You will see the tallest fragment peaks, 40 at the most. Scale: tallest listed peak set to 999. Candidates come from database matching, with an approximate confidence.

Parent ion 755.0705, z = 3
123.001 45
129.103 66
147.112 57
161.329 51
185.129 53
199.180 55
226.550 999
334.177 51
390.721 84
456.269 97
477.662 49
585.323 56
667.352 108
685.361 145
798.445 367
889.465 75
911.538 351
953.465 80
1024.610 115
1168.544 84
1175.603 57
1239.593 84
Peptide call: RLENATILIANTSM[+15.9949]DTDKIK 0.90
Formula: C95H167N27O34S; Intensity explained: 58%; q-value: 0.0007; Protein: CCT-beta (FOMPIDRAFT_1169112, S8EZH2); Position in protein: 224-243; Observed mass: 2262.190 Da; Stretches of unproven order: R1-T6, N11-T12, S13-I19
Assigned peaks: 147.112 is y1, 953.465 is y8, 1168.544 is y10, 1239.593 is y11, 685.361 is b6, 798.445 is b7, 911.538 is b8, 456.269 is b8²⁺, 1024.610 is b9, 129.103 is y1-H2O, 889.465 is y8-CH4SO, 667.352 is b6-H2O, 334.177 is b6-H2O²⁺, 390.721 is b7-H2O²⁺, 185.129 is IA internal

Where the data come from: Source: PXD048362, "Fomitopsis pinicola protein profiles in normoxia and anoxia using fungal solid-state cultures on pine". Organism: Fomitopsis pinicola. Digestion protease: trypsin. The measurements were made on Orbitrap Exploris 480.